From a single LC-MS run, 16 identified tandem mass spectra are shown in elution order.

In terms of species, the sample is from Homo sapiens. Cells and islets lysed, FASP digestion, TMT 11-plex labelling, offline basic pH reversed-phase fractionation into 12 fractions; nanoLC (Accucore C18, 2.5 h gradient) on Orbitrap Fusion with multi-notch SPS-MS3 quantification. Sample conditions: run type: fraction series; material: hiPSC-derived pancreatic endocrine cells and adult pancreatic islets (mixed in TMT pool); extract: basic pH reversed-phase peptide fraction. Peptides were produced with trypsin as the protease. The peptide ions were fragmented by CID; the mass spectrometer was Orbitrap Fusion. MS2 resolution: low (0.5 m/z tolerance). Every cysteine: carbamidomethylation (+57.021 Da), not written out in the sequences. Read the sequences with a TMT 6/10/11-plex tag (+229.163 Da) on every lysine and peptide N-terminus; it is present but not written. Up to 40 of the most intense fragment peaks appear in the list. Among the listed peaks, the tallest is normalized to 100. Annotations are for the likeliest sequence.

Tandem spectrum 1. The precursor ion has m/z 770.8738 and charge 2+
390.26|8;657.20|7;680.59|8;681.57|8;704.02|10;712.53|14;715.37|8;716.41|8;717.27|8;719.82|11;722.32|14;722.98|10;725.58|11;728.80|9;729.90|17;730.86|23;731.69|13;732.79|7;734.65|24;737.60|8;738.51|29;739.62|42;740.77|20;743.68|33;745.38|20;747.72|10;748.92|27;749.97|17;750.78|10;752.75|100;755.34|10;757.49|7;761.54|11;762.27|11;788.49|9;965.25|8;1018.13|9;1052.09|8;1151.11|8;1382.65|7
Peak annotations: 965.25: y9; 390.26: b1
Top hit: CVSGTGQVSTCR - 0.90
Chemical formula: C57[13C]4H106N19[15N]O22S2 | Source protein: CBY1-interacting BAR domain-containing protein 1 (CIBAR1, A1XBS5) | Precursor neutral mass: 1539.733 Da

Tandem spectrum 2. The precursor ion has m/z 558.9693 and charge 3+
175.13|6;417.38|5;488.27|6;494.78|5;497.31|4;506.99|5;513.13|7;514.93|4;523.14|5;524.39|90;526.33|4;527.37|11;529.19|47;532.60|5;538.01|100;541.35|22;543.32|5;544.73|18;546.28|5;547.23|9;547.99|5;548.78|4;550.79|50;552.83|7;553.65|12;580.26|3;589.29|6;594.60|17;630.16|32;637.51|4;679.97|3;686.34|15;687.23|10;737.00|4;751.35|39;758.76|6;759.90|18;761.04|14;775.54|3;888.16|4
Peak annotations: 175.13: y1; 417.38: y3; 488.27: y4; 524.39: y10²⁺; 494.78: b7²⁺; 594.60: b9²⁺; 630.16: b10²⁺; 686.34: b11²⁺; 751.35: b12²⁺; 541.35: y5-H2O; 497.31: b2-NH3
Top hit: RQLCGGSQAAIER - 0.99
Chemical formula: C65[13C]4H120N23[15N]O22S | Source protein: Ran-binding protein 9 (RANBP9, Q96S59) | Precursor neutral mass: 1673.886 Da

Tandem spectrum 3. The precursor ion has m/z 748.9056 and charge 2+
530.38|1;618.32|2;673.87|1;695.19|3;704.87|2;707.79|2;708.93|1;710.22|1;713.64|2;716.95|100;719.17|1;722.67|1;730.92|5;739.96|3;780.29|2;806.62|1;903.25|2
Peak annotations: 618.32: b4; 716.95: b5; 739.96: prec-H2O²⁺
Top hit: ASTEVGEM(ox)AK - 0.90
Chemical formula: C57[13C]8H111N13[15N]2O22S | Source protein: Adenylate kinase 4, mitochondrial (AK4, P27144) | Precursor neutral mass: 1495.797 Da

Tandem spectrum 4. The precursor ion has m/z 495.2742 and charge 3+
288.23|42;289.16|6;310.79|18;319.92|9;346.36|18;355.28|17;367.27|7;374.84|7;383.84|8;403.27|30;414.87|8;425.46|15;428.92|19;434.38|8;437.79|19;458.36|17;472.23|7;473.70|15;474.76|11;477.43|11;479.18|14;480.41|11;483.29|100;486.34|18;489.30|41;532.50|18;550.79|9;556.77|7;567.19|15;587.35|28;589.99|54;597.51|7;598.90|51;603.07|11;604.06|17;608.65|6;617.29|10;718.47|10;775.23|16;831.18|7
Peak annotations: 288.23: y2; 403.27: y3; 617.29: y5; 718.47: y6; 775.23: y7; 367.27: b1; 319.92: b4²⁺; 355.28: b5²⁺; 383.84: b6²⁺; 434.38: b7²⁺; 598.90: b10²⁺; 414.87: y8-H2O²⁺; 374.84: b6-H2O²⁺; 425.46: b7-H2O²⁺; 532.50: b9-H2O²⁺; 589.99: b10-H2O²⁺; 489.30: prec-H2O³⁺
Top hit: HLGTAGTDVDLR - 0.99
Chemical formula: C60[13C]4H107N18[15N]O21 | Source protein: FH1/FH2 domain-containing protein 1 (FHOD1, Q9Y613) | Precursor neutral mass: 1482.801 Da

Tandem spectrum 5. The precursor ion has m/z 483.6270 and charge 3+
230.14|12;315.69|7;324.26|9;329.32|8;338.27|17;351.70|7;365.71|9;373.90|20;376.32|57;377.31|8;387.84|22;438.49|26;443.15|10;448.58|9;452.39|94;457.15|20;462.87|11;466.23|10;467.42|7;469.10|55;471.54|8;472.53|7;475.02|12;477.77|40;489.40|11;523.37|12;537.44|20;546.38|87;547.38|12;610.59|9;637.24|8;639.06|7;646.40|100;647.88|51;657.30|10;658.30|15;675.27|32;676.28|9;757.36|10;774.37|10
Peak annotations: 376.32: y1; 489.40: y2; 546.38: y3; 438.49: y6²⁺; 443.15: b2; 452.39: b6²⁺; 537.44: b8²⁺; 523.37: y8-H2O²⁺; 329.32: b4-H2O²⁺ or y4-H2O²⁺; 338.27: b4²⁺ or y4²⁺; 387.84: y5²⁺ or b5²⁺; 657.30: b4-H2O or y4-H2O; 675.27: y4 or b4; 774.37: y5 or b5; 477.77: prec-H2O³⁺; 377.31: y1 M+1; 547.38: y3 M+1
Top hit: RGMTVEGLK - 0.99
Chemical formula: C57[13C]8H115N15[15N]2O17S | Source protein: Bifunctional glutamate/proline--tRNA ligase (EPRS1, P07814) | Precursor neutral mass: 1447.859 Da

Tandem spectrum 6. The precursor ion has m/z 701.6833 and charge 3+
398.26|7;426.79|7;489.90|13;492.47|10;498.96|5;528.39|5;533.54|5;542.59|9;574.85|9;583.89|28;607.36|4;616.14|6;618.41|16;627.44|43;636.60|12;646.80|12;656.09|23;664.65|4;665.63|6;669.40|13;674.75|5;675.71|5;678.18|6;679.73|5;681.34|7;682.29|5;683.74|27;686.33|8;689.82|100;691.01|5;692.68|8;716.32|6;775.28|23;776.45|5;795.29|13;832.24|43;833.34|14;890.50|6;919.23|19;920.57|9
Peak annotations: 678.18: y6; 775.28: y7; 832.24: y8; 919.23: y9; 682.29: b6; 795.29: b7; 542.59: b11²⁺; 636.60: b13²⁺; 664.65: b14²⁺; 583.89: b12-H2O²⁺; 627.44: b13-H2O²⁺; 890.50: b19-H2O²⁺; 776.45: y7 M+1; 833.34: y8 M+1
Top hit: SGPGPGLGSGSTSGPADSVMR - 0.90
Chemical formula: C83[13C]4H144N25[15N]O32S | Source protein: Microtubule-associated protein 6 (MAP6, Q96JE9) | Precursor neutral mass: 2102.028 Da

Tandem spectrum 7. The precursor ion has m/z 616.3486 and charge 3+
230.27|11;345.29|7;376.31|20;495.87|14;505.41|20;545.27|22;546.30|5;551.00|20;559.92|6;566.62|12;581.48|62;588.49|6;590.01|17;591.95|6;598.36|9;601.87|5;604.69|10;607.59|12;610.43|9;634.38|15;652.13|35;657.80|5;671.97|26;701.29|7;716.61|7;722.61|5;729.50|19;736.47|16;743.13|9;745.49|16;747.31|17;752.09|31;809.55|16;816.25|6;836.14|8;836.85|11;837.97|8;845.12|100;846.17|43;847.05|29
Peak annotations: 376.31: y1; 505.41: y2; 634.38: y3; 559.92: y7²⁺; 652.13: y9²⁺; 716.61: y10²⁺; 752.09: y11²⁺; 345.29: b1; 545.27: b3; 671.97: b10²⁺; 736.47: b11²⁺; 743.13: y11-H2O²⁺; 551.00: b8²⁺ or y7-H2O²⁺; 598.36: b4-H2O or b9-H2O²⁺; 607.59: b9²⁺ or y8-H2O²⁺; 729.50: b5 or y4-H2O; 610.43: prec-H2O³⁺; 546.30: b3 M+1
Top hit: DAEALSQRLEEK - 0.99
Chemical formula: C73[13C]8H137N19[15N]2O27 | Source protein: Myosin-10 (MYH10, P35580) | Precursor neutral mass: 1846.024 Da

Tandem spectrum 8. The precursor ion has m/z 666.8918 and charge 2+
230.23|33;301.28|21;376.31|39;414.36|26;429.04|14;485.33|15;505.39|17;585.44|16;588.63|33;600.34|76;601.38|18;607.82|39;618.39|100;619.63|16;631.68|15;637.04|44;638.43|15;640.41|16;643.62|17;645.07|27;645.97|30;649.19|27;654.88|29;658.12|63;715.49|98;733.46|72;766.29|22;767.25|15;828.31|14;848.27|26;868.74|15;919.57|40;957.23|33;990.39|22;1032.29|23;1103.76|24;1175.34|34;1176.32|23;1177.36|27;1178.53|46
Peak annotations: 376.31: y1; 505.39: y2; 618.39: y3; 733.46: y4; 848.27: y5; 919.57: y6; 301.28: b1; 414.36: b2; 485.33: b3; 600.34: b4; 715.49: b5; 828.31: b6; 658.12: prec-H2O²⁺; 601.38: b4 M+1
Top hit: ALADDLEK - 0.99
Chemical formula: C53[13C]8H103N11[15N]2O19 | Source protein: Protein SAAL1 (SAAL1, Q96ER3) | Precursor neutral mass: 1331.769 Da

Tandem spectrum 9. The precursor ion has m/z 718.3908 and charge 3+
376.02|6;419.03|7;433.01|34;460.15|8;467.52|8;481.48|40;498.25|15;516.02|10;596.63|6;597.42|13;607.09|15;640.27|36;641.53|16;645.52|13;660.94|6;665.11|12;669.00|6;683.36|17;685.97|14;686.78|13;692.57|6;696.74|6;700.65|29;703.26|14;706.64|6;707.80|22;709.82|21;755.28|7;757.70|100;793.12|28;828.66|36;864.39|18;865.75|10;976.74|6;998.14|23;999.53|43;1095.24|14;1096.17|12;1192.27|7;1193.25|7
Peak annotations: 498.25: y4; 640.27: y6; 755.28: y7; 998.14: y9; 1095.24: y10; 1192.27: y11; 596.63: y11²⁺; 645.52: y12²⁺; 864.39: b4; 433.01: b4²⁺; 481.48: b5²⁺; 607.09: b8²⁺; 757.70: b10²⁺; 793.12: b11²⁺; 828.66: b12²⁺; 1096.17: y10 M+1
Top hit: KYGGPPPGWDAAPPER - 0.99
Chemical formula: C94[13C]8H151N23[15N]2O26 | Source protein: APOBEC1 complementation factor (A1CF, Q9NQ94) | Precursor neutral mass: 2152.151 Da

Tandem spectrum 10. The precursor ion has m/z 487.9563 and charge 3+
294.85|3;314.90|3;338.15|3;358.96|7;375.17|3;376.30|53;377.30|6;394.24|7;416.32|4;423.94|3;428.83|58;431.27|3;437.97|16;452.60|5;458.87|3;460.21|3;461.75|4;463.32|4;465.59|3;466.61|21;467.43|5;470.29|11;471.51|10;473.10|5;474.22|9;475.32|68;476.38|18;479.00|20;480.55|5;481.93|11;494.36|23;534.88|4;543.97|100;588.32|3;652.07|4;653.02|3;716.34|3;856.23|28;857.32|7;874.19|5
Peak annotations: 376.30: y1; 475.32: y2; 588.32: y3; 338.15: y4²⁺; 716.34: b4; 394.24: b5²⁺; 437.97: b6²⁺; 494.36: b7²⁺; 543.97: b8²⁺; 428.83: b6-H2O²⁺; 481.93: prec-H2O³⁺; 377.30: y1 M+1; 476.38: y2 M+1
Top hit: DIEEASLVK - 0.99
Chemical formula: C59[13C]8H114N12[15N]2O21 | Source protein: Neurofilament medium polypeptide (NEFM, P07197) | Precursor neutral mass: 1460.847 Da

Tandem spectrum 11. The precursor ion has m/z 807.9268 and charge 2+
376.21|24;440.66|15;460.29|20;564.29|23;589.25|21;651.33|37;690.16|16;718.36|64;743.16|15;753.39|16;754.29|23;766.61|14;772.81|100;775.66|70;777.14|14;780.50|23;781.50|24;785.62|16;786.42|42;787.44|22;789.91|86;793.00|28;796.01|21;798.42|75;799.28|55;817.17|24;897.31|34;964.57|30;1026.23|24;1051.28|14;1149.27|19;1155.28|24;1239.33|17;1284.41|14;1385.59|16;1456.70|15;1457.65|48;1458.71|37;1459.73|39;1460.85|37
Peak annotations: 376.21: y1; 564.29: y3; 651.33: y4; 798.42: y5; 897.31: y6; 1284.41: y9; 460.29: b2; 589.25: b3; 718.36: b4; 817.17: b5; 964.57: b6; 1051.28: b7; 1239.33: b9; 780.50: y5-H2O; 781.50: y5-NH3; 690.16: a4
Top hit: TEEEVFSGMK - 0.99
Chemical formula: C65[13C]8H117N13[15N]2O23S | Source protein: Versican core protein (VCAN, P13611) | Precursor neutral mass: 1613.839 Da

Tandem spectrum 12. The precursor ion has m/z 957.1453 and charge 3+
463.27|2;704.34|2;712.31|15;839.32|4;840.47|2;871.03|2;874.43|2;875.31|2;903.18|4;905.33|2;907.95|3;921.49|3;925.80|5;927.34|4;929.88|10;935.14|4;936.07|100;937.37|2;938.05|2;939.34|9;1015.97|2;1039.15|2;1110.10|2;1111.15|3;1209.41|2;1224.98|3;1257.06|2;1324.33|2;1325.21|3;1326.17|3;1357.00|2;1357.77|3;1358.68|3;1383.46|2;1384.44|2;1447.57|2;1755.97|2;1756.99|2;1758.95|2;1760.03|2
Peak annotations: 463.27: y2; 839.32: y5; 712.31: y8²⁺; 907.95: y11²⁺; 1447.57: b9; 903.18: b10²⁺; 1015.97: b12²⁺; 840.47: y5 M+1
Top hit: QYM(ox)EEENYDKIISECSK - 0.90
Chemical formula: C115[13C]12H200N25[15N]3O42S2 | Source protein: Mitochondrial import receptor subunit TOM70 (TOMM70, O94826) | Precursor neutral mass: 2868.414 Da

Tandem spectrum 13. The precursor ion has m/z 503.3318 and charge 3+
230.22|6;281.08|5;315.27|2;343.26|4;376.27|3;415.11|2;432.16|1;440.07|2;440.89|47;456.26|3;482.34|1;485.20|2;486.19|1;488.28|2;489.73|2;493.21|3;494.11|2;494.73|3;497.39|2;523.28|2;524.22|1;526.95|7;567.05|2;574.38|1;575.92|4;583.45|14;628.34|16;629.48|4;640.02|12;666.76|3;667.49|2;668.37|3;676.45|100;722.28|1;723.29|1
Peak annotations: 376.27: y1; 440.89: y3²⁺; 526.95: y5²⁺; 583.45: y6²⁺; 343.26: b1; 456.26: b2; 628.34: b4; 493.21: b5²⁺; 567.05: b6²⁺; 315.27: a1; 629.48: b4 M+1
Top hit: LLGDKFK - 0.98
Chemical formula: C63[13C]12H125N12[15N]3O16 | Source protein: Protein-lysine N-trimethyltransferase SMYD5 (SMYD5, Q6GMV2) | Precursor neutral mass: 1506.974 Da

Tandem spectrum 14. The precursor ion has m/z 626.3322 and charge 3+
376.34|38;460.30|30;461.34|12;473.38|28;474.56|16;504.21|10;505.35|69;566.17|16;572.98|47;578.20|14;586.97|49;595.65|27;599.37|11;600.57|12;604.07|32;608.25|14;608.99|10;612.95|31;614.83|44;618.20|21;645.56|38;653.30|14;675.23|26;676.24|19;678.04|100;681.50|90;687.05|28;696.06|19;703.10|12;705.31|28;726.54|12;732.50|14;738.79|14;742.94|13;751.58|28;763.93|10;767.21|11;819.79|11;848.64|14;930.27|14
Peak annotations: 376.34: y1; 505.35: y2; 618.20: y3; 705.31: y4; 612.95: y8²⁺; 653.30: b3; 767.21: b4; 586.97: b7²⁺; 687.05: b9²⁺
Top hit: FFENYNQSLEK - 0.99
Chemical formula: C81[13C]8H131N17[15N]2O25 | Source protein: Superkiller complex protein 3 (SKIC3, Q6PGP7) | Precursor neutral mass: 1875.975 Da

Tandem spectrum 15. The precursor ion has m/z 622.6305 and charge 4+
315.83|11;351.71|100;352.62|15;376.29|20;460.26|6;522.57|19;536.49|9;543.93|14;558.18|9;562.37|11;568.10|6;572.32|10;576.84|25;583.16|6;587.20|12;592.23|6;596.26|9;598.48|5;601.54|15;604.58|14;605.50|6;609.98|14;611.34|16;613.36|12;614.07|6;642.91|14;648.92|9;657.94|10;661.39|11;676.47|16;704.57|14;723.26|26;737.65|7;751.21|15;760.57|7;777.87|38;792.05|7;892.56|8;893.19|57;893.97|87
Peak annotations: 376.29: y1; 562.37: y2; 661.39: y3; 760.57: y4; 723.26: y8²⁺; 893.97: y11²⁺; 596.26: y11³⁺; 351.71: b2²⁺; 522.57: b5²⁺; 572.32: b6²⁺; 543.93: b8³⁺; 576.84: b9³⁺; 609.98: b10³⁺; 642.91: b11³⁺
Top hit: KDPEDVKEVVVWK - 0.99
Chemical formula: C104[13C]16H195N21[15N]4O30 | Source protein: Sorting nexin-15 (SNX15, Q9NRS6) | Precursor neutral mass: 2486.493 Da

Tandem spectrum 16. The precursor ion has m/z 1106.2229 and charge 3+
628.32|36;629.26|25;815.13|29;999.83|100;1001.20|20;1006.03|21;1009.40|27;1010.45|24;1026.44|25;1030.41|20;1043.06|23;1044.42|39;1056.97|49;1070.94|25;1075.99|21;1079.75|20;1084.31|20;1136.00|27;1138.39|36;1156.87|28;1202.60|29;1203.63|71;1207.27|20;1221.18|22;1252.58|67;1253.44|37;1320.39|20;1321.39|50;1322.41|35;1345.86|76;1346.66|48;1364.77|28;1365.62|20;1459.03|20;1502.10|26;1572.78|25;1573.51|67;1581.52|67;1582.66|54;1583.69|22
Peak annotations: 628.32: y6; 1009.40: b15²⁺; 1138.39: b17²⁺; 1202.60: b18²⁺; 1252.58: b19²⁺
Top hit: SSWASEEEANPAATKQEEVWPALGDR - 0.90
Chemical formula: C139[13C]8H224N36[15N]2O49 | Source protein: Huntingtin (HTT, P42858) | Precursor neutral mass: 3315.647 Da